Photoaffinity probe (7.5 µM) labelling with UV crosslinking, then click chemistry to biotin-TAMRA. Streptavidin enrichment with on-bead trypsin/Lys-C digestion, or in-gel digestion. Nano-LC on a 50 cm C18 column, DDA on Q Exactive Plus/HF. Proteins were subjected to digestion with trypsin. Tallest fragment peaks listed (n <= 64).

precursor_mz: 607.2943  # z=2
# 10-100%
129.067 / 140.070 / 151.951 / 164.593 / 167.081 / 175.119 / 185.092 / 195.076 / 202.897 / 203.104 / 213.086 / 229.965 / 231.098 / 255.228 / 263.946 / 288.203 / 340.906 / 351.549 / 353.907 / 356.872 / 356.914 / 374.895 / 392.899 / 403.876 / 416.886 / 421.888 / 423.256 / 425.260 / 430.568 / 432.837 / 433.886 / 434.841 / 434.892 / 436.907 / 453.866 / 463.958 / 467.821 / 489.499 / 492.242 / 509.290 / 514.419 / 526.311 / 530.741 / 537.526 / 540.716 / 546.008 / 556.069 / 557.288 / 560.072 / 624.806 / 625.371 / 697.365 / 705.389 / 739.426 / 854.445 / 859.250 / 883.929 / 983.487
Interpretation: ETEDNVTHLR (confidence 0.99)
Error: +0.5 ppm
Intensity explained: 32%
Backbone bonds with an ion: 8 of 9
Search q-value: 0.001
Species: Salpingoeca rosetta
Assignments: 175.119 y1; 203.104 a2; 213.086 b2-H2O; 231.098 b2; 288.203 y2; 425.260 y3; 492.242 y8++; 509.290 y4-NH3; 526.311 y4; 625.371 y5; 739.426 y6; 854.445 y7; 983.487 y8